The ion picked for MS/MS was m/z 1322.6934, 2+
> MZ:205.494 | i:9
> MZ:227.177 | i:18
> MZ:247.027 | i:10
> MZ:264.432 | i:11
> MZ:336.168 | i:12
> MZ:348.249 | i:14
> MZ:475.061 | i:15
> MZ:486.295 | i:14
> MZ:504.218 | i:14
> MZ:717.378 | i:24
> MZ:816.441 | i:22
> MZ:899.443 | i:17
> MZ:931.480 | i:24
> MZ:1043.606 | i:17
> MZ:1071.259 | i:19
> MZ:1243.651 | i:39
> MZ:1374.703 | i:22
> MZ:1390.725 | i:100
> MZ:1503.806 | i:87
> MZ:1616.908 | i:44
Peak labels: {"b(2)": 227.177, "y(6)": 717.378, "y(7)": 816.441, "y(11)": 1243.651, "y(12)": 1390.725, "y(13)": 1503.806, "y(14)": 1616.908}
Candidates, best first:
1. IIETAGENEALLFEALNVNDELVK	90%
Modified residues: none
Elemental formula: C117H190N28O41
Calculated monoisotopic mass: 2643.3643 Da
Intensity explained: 63%

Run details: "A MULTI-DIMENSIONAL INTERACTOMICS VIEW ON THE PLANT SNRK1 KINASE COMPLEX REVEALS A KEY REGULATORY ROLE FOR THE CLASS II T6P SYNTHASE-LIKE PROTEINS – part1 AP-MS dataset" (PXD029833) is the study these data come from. This one is from Arabidopsis thaliana. Digestion enzyme: trypsin.